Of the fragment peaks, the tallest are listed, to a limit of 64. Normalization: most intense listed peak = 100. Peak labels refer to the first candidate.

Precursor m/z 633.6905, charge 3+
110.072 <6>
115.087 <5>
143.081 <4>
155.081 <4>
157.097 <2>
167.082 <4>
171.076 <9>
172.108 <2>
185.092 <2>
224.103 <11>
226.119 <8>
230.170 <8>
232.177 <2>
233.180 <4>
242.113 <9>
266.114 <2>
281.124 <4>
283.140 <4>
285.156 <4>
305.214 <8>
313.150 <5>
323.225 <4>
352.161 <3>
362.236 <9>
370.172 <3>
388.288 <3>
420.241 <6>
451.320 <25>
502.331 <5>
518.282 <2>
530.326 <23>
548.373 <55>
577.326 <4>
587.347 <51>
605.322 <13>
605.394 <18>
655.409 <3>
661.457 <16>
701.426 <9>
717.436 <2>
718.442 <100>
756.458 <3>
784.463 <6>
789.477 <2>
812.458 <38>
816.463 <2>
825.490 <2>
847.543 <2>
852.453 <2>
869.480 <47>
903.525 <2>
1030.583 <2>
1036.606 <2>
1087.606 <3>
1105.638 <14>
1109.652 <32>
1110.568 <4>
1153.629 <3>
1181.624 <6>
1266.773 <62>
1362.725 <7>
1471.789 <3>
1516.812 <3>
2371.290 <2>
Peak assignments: 451.320 -> y1 +K(+304.21), 548.373 -> y2 +P, 605.394 -> y3 +G, 718.442 -> y4 +P(+15.99), 789.477 -> y5 +A, 1030.583 -> y8 +PSG, 1087.606 -> y9 +G, 362.236 -> b1 +(+304.21)-G, 530.326 -> b3 +PA, 587.347 -> b4 +G, 812.458 -> b6 +PQ, 869.480 -> b7 +G, 1181.624 -> b11, 852.453 -> b7-NH3, 502.331 -> a3, 784.463 -> a6, 1153.629 -> a11, 143.081 -> int P(+15.99)G-CO, 155.081 -> int GP, 157.097 -> int PS-CO, 167.082 -> int PS-H2O, 171.076 -> int P(+15.99)G, 185.092 -> int PS, 224.103 -> int GPS-H2O, 226.119 -> int PQ, 242.113 -> int GPS, 283.140 -> int GPQ, 313.150 -> int PSGA, 370.172 -> int QGPS, 305.214 -> whole tag
Rank 1: (+304.21)-GPAGPQGPSGAP(+15.99)GPK(+304.21) (confidence 90%)
Mods: a TMTpro tag on the N-terminus, oxidation on P12 and a TMTpro tag on K15
Theoretical neutral mass: 1898.0507 Da
Cleavages seen: 10 of 14
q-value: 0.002
Protein match: Collagen alpha-1(I) chain (COL1A1, A0A9F2KUT7)
Position in protein: 407-421

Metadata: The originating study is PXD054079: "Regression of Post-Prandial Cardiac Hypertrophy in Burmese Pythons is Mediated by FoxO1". The sample was prepared from Python bivittatus. Conditions of this sample: material: heart ventricle tissue; mixed: pooled feeding timepoints (TMT multiplex). enzyme=trypsin. Spectrometer: Q Exactive HF-X. Where isotope peaks gave a fragment's charge, it was converted to its singly charged m/z.